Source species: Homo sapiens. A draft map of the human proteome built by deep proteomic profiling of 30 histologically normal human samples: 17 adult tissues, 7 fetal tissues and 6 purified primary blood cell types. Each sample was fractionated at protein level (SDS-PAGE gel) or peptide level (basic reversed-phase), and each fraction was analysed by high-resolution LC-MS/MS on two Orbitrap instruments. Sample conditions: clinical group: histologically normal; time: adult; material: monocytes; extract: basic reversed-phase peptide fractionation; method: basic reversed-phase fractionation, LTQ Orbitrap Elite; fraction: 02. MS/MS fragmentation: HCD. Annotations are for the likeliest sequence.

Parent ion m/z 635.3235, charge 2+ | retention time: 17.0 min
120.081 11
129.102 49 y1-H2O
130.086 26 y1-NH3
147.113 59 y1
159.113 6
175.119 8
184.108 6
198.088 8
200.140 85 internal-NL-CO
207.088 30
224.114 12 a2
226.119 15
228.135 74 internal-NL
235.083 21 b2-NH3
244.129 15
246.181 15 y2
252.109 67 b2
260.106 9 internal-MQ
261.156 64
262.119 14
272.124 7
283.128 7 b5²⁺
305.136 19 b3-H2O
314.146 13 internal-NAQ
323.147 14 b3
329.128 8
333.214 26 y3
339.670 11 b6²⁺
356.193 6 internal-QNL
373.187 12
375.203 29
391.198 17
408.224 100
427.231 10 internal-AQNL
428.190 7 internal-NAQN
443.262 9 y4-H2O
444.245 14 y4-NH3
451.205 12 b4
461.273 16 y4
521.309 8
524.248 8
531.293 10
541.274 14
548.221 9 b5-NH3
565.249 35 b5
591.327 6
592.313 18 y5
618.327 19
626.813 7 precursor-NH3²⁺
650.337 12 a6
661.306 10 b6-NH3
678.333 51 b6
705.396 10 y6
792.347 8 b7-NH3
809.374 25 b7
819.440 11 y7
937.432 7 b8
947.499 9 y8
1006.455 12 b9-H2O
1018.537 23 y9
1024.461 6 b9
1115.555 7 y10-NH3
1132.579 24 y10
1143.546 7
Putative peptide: HNAQNLMQSVK, firm
Chemical formula: C52H88N18O17S
Theoretical neutral mass: 1268.6296 Da
Error: +2.3 ppm
Bond coverage: 10 of 10
Protein match: Vinculin (VCL, P18206)
Protein positions: 1093-1103
Taxon: Homo sapiens
Observed mass: 1268.632 Da